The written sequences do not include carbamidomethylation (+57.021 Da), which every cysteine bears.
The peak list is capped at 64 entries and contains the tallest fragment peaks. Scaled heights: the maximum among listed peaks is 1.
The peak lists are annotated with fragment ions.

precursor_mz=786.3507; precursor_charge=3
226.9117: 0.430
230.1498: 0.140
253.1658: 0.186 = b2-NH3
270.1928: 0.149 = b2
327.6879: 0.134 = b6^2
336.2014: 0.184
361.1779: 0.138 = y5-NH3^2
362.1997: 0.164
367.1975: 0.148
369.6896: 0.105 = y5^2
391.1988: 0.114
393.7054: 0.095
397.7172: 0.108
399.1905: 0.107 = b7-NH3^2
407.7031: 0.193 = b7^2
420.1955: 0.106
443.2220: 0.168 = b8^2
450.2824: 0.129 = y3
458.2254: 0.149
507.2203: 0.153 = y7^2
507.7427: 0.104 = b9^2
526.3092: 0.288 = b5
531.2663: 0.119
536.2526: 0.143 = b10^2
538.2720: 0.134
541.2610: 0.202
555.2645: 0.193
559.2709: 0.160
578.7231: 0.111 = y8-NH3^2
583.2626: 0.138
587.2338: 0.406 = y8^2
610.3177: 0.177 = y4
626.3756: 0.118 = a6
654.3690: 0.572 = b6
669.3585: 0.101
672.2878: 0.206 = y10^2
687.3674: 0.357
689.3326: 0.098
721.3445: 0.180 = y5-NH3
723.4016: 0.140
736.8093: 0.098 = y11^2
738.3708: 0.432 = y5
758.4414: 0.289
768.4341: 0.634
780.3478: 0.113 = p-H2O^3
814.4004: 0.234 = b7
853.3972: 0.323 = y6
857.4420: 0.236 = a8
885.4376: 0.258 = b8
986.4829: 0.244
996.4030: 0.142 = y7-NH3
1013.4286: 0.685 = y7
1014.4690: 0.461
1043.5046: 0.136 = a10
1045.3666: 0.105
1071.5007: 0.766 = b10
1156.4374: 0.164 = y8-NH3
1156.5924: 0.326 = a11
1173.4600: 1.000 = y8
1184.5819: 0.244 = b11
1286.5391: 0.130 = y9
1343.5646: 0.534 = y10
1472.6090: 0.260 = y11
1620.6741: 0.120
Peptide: LRQGAQCAEGLCCDQCRFK
Certainty: 99%
Mods: only the fixed ones; Theoretical neutral mass: 2356.0293 Da; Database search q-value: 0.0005; Stretches of unproven order: L1-R2, Q3-A5, R17-K19

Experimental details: Peptides were produced with trypsin as the protease. The fragmentation method was HCD, and the measurements were made on Orbitrap Exploris 480.